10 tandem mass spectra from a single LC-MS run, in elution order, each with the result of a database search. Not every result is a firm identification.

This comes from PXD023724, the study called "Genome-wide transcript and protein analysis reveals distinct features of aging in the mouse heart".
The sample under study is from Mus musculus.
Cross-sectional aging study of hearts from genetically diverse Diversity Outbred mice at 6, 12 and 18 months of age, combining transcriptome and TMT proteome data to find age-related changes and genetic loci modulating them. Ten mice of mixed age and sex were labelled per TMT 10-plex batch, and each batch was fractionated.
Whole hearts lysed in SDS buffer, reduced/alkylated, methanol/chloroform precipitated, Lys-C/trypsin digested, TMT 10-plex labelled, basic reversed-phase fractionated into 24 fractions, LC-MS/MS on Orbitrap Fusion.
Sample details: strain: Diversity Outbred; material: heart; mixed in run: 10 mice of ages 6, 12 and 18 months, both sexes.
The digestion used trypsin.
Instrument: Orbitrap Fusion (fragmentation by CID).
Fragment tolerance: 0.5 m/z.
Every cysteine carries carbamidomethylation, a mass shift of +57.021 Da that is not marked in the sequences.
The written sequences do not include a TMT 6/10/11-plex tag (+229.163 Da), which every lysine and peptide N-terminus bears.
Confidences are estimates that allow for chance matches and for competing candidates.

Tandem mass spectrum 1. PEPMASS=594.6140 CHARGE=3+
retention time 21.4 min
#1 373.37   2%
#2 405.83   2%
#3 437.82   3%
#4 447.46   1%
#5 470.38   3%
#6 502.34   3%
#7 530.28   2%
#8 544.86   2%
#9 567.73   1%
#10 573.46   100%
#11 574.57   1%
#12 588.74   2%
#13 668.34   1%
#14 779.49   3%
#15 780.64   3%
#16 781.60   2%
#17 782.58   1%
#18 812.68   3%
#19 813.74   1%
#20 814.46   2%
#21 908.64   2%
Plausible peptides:
  EQYEEEM(+15.99)EAK with a sodium ion in place of a proton (+21.982 Da) (unlocalised), 40%
  something unlisted, 60%
Interpreted peaks: y6 2+ = 502.34; y5 2+ = 437.82; b2-NH3 = 470.38; b4 = 779.49; b5 = 908.64; p-H2O 3+ = 588.74; b6 2+ = 530.28

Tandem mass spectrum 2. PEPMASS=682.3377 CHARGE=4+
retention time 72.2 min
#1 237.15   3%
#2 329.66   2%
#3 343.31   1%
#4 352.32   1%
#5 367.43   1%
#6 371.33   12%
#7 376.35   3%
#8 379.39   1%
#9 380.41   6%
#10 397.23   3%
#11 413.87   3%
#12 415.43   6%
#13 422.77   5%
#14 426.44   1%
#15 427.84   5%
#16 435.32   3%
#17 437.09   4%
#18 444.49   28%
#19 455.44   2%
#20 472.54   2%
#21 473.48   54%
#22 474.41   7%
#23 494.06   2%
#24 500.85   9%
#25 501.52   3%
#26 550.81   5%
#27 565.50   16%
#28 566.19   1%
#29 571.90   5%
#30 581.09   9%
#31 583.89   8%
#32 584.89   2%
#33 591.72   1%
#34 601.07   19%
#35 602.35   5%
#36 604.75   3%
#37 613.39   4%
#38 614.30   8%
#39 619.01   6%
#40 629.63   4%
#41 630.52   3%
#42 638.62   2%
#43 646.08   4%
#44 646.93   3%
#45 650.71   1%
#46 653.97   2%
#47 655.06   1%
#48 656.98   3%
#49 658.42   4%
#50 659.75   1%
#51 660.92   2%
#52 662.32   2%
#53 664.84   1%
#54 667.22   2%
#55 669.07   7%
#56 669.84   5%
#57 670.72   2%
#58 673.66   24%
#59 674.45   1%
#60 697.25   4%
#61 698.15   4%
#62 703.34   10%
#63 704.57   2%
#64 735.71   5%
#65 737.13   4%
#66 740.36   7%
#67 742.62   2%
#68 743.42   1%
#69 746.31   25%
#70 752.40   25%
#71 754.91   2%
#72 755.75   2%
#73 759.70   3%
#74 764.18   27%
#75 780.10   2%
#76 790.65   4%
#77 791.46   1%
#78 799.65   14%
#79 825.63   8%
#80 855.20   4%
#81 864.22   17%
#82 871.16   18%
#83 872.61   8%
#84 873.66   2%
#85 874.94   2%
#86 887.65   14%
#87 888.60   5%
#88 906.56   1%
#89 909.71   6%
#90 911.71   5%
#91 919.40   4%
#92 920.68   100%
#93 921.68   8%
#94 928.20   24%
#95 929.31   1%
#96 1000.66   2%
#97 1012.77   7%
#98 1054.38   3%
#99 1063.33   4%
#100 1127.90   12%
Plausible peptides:
  HYQTIQEAGDWCVPSTEPK plus a sodium ion in place of a proton (+21.982 Da), site not determined, 90%
Interpreted peaks: b13 2+ = 920.68; y2 = 473.48; y6 2+ = 444.49; y11 2+ = 764.18; y14 2+ = 928.20; b8 2+ = 601.07; b12 2+ = 871.16; y13 2+ = 864.22; b7 2+ = 565.50; y6 = 887.65; y12 2+ = 799.65; b17 2+ = 1127.90; y4 = 703.34; b6 2+ = 500.85; b5 = 872.61; y2 M+1 = 474.41; b15 2+ = 1012.77; y3 = 602.35; y6 M+1 = 888.60; b9 2+ = 629.63; b16 2+ = 1063.33; b3 = 658.42; y1 = 376.35; b5 M+1 = 873.66

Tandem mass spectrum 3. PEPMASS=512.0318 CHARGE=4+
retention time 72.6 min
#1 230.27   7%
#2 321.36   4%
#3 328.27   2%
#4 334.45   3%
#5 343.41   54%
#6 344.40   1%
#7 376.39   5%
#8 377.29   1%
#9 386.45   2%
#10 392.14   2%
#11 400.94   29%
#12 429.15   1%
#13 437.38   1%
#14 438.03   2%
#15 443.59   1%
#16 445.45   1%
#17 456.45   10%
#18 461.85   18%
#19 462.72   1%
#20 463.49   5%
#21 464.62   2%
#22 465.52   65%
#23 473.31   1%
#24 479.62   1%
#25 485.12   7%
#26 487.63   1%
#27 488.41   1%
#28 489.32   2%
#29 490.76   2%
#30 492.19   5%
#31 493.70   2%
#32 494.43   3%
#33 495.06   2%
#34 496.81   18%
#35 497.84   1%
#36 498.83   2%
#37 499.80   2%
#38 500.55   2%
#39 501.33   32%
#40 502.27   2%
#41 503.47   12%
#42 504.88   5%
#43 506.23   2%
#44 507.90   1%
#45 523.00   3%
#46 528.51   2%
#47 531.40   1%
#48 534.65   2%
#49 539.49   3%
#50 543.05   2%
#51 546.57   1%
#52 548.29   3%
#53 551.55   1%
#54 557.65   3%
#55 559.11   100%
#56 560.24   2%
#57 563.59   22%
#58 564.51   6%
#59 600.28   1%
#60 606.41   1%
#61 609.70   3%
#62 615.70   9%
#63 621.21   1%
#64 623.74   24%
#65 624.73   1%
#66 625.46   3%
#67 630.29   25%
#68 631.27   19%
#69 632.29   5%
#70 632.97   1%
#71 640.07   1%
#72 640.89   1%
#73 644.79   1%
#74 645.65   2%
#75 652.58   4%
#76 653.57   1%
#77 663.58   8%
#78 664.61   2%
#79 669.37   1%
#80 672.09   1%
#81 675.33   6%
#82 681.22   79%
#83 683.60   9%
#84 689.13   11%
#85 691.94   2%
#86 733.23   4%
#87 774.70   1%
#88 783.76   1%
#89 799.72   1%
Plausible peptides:
  RIGIFGQDEDVTSK with a sodium ion in place of a proton (+21.982 Da); the site is not settled, 90%
Interpreted peaks: b8 2+ = 559.11; y6 2+ = 465.52; b7 2+ = 501.33; y5 2+ = 400.94; b9 2+ = 623.74; y10 2+ = 689.13; y9 2+ = 615.70; y4 = 663.58; y2 = 463.49; y1 = 376.39; b4-NH3 = 652.58; b3-NH3 = 539.49; y7 2+ = 523.00; y4 M+1 = 664.61; y2 M+1 = 464.62; b4-NH3 M+1 = 653.57; y1 M+1 = 377.29

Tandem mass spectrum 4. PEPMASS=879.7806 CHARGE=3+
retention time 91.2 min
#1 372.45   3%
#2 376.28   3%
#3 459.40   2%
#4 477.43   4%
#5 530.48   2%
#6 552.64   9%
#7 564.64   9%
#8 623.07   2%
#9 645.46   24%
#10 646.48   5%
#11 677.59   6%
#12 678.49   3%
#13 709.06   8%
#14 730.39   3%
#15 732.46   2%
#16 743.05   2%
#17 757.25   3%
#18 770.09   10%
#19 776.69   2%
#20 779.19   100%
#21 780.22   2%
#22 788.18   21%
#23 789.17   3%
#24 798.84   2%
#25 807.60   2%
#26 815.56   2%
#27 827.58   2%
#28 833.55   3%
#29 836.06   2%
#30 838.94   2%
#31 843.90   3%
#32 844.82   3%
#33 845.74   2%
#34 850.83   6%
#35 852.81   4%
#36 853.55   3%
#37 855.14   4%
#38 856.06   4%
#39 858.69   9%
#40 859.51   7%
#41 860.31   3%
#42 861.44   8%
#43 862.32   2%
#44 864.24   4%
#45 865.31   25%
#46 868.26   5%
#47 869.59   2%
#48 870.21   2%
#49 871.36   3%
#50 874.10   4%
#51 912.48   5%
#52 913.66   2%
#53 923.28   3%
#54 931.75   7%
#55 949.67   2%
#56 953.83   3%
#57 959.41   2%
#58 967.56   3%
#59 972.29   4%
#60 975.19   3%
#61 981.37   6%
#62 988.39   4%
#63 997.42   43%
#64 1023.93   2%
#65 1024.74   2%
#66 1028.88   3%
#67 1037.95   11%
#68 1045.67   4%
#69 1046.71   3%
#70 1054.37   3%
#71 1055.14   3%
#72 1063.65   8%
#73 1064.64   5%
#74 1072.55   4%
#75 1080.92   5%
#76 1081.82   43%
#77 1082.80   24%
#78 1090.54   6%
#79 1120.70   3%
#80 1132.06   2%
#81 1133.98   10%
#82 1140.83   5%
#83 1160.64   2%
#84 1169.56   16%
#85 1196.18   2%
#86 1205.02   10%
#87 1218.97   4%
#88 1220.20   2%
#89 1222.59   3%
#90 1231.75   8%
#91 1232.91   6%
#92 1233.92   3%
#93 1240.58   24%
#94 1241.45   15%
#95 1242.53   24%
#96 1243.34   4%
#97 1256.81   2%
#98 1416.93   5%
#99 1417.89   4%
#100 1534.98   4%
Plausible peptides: no reliable match

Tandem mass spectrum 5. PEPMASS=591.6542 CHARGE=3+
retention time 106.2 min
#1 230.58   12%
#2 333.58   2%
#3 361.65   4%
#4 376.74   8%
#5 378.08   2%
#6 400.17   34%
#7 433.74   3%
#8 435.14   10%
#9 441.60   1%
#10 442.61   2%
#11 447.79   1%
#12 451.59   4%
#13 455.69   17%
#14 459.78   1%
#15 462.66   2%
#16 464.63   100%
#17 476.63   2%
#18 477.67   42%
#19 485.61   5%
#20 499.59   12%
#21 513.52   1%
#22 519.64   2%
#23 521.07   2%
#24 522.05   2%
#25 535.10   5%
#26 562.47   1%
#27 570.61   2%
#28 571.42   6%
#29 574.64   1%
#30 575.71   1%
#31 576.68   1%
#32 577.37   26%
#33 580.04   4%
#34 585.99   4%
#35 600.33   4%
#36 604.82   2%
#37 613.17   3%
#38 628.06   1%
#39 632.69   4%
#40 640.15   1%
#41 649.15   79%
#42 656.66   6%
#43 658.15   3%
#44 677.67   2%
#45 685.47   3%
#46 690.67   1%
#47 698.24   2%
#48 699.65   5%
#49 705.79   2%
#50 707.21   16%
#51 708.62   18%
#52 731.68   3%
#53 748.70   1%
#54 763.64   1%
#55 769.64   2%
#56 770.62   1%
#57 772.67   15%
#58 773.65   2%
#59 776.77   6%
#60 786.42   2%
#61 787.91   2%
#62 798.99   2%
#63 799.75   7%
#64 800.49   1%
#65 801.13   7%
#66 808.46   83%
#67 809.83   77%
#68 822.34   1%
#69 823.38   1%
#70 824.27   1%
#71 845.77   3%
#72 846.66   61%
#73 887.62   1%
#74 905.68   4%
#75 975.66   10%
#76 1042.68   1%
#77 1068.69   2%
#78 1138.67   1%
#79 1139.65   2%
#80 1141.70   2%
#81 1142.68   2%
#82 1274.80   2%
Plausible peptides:
  MTGLVDEAIDTK with a sodium ion in place of a proton (+21.982 Da); the site is not settled, 90%
Interpreted peaks: y6 2+ = 464.63; b10 2+ = 649.15; b6 = 846.66; y2 = 477.67; y6-H2O 2+ = 455.69; y11 2+ = 707.21; b7 2+ = 499.59; y1 = 376.74; y5 = 776.77; y10 2+ = 656.66; y8 2+ = 571.42; b8 2+ = 535.10; b11 2+ = 699.65; b4 = 632.69; b1 = 361.65; p-H2O 3+ = 585.99; b5 = 731.68; y7 2+ = 522.05; b2 = 462.66; y11-H2O 2+ = 698.24

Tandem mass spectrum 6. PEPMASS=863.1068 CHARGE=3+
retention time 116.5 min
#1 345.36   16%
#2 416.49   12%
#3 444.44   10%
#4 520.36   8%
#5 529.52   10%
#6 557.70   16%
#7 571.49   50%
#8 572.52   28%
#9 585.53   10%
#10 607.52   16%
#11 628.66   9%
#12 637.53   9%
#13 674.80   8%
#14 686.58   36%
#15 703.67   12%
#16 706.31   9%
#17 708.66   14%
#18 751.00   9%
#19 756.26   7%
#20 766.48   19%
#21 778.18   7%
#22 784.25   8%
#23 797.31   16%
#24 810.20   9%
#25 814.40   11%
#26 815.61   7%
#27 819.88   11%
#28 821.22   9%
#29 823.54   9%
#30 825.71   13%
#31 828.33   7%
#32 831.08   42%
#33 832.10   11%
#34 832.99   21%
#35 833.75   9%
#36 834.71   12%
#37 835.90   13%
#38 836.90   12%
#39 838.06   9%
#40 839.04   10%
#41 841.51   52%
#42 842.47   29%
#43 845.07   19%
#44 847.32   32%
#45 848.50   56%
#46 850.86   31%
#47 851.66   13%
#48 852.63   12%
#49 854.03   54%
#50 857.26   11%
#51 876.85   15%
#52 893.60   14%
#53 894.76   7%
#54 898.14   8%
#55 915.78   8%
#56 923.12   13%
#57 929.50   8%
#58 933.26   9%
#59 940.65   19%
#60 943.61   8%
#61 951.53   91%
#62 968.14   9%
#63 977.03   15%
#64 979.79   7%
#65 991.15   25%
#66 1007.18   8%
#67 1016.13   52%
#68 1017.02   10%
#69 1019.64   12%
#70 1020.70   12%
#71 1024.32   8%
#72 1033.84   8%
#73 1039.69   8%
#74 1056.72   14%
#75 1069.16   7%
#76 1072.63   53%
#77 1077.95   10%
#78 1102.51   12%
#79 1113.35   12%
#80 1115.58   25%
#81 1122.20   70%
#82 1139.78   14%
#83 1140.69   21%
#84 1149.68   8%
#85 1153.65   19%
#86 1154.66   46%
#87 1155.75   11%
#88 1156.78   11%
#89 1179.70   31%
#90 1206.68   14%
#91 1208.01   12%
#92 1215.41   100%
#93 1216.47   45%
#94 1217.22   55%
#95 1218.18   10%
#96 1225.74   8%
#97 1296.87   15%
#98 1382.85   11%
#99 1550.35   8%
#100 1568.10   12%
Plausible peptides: none found

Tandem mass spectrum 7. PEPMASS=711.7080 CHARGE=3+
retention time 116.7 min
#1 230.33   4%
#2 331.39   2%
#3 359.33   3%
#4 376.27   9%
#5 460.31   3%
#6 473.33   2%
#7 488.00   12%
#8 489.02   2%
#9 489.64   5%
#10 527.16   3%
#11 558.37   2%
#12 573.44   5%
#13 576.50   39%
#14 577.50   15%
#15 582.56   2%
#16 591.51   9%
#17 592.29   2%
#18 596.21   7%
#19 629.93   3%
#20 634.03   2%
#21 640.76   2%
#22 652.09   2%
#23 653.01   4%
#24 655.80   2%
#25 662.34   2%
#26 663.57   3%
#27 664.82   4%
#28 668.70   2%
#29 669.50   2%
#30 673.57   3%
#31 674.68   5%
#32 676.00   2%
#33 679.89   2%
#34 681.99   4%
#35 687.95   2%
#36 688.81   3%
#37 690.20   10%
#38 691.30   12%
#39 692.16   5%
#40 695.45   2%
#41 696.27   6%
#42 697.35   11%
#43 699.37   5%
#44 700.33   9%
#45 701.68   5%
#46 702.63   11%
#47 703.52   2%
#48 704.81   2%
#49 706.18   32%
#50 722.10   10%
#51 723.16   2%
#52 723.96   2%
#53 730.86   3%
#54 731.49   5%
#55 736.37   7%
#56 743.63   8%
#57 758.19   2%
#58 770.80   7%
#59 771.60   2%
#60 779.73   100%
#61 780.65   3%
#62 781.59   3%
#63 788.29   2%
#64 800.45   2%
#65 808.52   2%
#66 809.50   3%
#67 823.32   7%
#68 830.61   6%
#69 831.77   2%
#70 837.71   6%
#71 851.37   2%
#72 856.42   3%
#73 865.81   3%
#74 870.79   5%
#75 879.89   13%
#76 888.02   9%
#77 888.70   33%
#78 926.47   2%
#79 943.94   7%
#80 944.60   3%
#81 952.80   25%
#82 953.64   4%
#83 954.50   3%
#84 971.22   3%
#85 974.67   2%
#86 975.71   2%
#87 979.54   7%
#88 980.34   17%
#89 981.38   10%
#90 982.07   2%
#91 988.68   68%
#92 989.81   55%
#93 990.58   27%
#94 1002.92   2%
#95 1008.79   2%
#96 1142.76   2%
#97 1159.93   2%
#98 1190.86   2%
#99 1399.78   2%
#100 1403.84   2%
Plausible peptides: none found

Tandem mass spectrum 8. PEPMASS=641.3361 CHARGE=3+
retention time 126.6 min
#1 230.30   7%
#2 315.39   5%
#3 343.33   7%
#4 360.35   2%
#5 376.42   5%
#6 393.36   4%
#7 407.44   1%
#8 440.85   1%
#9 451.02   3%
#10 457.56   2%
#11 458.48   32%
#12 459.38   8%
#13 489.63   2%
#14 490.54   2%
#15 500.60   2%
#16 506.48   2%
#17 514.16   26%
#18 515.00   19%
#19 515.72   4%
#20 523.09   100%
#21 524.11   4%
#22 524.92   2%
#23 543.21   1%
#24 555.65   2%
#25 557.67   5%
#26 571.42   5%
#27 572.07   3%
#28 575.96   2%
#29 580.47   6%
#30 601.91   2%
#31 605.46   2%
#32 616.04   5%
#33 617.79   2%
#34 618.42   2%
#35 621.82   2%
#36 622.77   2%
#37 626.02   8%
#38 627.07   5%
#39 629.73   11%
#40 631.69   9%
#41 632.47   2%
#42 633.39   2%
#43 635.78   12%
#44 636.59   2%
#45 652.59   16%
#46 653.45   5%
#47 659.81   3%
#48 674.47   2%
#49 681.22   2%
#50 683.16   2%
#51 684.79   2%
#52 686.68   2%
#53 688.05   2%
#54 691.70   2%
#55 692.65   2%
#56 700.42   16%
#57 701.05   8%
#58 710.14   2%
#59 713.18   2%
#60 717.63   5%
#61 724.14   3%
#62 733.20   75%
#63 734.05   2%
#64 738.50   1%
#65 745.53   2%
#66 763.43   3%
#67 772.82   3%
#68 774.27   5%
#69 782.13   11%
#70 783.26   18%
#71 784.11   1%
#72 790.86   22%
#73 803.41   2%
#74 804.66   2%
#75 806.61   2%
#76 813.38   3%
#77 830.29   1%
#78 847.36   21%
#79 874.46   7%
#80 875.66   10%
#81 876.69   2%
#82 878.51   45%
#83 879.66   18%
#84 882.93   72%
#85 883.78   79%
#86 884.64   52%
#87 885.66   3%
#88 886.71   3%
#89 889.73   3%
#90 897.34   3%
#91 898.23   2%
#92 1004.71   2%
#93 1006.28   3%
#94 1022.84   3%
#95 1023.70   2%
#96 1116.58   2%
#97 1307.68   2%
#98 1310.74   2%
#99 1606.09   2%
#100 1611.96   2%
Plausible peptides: unknown

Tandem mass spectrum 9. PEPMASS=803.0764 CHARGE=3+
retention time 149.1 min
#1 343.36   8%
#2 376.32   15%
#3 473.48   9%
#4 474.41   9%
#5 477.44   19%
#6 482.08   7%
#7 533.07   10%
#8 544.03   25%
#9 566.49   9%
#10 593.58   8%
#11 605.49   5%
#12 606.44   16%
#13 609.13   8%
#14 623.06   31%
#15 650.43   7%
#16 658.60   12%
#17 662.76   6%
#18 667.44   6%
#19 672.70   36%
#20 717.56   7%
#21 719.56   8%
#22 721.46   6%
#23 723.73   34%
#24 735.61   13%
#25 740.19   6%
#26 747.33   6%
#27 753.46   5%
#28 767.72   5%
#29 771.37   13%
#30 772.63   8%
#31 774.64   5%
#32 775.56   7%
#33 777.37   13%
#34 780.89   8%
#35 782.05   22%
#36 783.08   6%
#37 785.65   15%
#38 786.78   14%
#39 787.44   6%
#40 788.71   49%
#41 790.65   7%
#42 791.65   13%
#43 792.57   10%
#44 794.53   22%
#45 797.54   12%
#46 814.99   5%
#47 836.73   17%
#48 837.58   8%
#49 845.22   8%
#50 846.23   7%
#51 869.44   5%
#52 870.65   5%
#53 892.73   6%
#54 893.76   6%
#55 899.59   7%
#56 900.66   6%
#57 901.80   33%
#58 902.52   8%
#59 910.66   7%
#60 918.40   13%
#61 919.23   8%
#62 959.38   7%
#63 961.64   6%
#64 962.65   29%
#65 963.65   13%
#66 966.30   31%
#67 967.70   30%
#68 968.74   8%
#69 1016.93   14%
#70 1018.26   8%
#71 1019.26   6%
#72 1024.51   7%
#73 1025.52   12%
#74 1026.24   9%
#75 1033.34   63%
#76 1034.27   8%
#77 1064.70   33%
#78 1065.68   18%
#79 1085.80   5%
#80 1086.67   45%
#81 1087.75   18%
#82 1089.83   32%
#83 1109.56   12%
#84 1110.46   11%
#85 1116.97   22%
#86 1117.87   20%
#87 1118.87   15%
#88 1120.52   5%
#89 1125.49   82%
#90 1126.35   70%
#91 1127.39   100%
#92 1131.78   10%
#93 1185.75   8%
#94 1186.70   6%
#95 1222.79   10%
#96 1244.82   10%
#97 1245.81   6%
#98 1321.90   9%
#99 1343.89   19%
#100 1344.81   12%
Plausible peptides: unknown

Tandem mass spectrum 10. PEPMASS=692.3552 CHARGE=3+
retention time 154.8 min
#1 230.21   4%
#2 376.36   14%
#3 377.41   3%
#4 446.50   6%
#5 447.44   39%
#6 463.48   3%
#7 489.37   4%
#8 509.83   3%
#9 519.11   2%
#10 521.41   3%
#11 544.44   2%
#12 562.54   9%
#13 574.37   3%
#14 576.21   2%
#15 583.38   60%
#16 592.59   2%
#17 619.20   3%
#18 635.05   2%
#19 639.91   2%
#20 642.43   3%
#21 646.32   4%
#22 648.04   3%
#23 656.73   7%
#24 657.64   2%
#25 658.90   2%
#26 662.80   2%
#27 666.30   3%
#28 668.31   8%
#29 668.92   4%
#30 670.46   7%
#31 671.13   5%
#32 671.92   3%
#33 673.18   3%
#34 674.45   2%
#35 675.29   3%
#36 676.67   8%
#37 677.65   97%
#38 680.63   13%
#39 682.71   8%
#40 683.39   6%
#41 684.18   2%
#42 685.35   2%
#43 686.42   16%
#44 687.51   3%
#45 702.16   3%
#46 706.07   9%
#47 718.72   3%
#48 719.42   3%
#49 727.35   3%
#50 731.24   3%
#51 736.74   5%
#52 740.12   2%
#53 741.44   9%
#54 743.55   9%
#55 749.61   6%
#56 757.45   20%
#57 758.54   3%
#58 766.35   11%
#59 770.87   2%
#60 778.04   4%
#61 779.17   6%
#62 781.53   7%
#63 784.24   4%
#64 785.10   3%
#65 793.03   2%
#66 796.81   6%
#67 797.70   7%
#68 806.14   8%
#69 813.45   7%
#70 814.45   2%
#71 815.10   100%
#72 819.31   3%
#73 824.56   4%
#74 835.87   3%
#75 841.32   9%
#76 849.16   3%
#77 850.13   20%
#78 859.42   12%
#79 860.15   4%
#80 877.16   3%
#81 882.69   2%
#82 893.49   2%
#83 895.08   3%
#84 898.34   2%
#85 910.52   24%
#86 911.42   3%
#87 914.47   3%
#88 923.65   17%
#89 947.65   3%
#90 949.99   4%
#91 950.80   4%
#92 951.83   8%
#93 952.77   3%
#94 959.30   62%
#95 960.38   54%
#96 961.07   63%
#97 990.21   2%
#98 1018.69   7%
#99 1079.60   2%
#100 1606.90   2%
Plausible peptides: unidentified